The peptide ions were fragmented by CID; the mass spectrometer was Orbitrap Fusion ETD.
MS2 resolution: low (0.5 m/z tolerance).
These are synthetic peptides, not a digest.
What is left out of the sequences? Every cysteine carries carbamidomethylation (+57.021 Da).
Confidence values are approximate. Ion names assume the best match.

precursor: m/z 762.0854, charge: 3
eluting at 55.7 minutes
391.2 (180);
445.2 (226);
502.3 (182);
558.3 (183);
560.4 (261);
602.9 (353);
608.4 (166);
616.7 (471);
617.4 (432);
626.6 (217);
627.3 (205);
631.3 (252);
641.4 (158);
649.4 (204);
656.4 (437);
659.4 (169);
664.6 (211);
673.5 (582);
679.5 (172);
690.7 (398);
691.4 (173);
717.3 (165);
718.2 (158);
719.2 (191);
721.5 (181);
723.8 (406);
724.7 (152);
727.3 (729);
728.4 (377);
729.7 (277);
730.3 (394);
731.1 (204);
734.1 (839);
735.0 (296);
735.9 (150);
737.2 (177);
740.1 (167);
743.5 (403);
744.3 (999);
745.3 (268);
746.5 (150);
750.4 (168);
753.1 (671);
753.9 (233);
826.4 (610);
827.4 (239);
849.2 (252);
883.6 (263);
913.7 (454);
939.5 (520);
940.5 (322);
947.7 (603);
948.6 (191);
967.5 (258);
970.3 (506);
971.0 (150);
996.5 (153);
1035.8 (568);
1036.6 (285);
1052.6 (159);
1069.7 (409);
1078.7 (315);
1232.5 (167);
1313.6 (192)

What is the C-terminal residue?
K (lysine).

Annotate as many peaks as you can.
* 391.2 = y3 +PFK
* 656.4 = y5 +HQ
* 727.3 = y6 +A
* 826.4 = y7 +V
* 939.5 = y8 +L
* 1052.6 = y9 +L
* 913.7 = y15++
* 970.3 = y16++ +L
* 1035.8 = y17++ +M
* 690.7 = y17+++
* 723.8 = y18+++ +V
* 560.4 = b9++
* 1232.5 = b10 +L
* 616.7 = b10++
* 673.5 = b11++ +L
* 730.3 = b12++ +L
* 883.6 = b15++ +VAH
* 947.7 = b16++ +Q
* 1069.7 = b18++ +PF
* 502.3 = y4-NH3
* 664.6 = b17+++ or b11-H2O++
* 849.2 = y14++ or b7
* 728.4 = y6 13C
* 827.4 = y7 13C
* 940.5 = y8 13C

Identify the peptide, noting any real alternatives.
DVMLENFRNLLLVAHQPFK - probable

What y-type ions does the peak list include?
y3, y5, y6, y7, y8, y9, y15, y16, y17 and y18.